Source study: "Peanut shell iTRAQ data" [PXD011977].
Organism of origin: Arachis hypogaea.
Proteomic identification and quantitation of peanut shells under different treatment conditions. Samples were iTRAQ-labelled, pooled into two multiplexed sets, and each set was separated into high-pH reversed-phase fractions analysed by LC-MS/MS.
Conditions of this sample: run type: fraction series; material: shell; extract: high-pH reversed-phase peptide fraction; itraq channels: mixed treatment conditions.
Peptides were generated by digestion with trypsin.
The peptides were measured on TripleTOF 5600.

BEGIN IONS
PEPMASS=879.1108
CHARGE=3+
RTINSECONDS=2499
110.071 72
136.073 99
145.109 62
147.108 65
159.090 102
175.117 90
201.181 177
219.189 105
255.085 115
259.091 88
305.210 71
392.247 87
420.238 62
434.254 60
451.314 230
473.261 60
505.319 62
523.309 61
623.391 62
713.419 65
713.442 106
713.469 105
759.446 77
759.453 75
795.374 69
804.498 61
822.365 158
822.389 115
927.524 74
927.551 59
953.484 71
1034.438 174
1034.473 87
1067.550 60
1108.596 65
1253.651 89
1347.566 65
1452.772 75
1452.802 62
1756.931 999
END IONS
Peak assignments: 136.073 Imm-Y, 305.210 whole tag, 434.254 b(1), 451.314 y(1), 713.442 y(3), 822.389 b(4), 927.551 y(5), 1034.473 b(6), 1347.566 b(9)
Best hit: [+304.2054]-EC[+57.0215]PMPDPSELFTN[+0.9840]VYVK[+304.2054] [75%] / [+304.2054]-EC[+57.0215]PMPDPSELFTNVYVK[+304.2054] with an M+1 precursor [5%]
A deamidated peptide is hard to tell from a heavier isotope of the unmodified one.
Observed mass: 2634.311 Da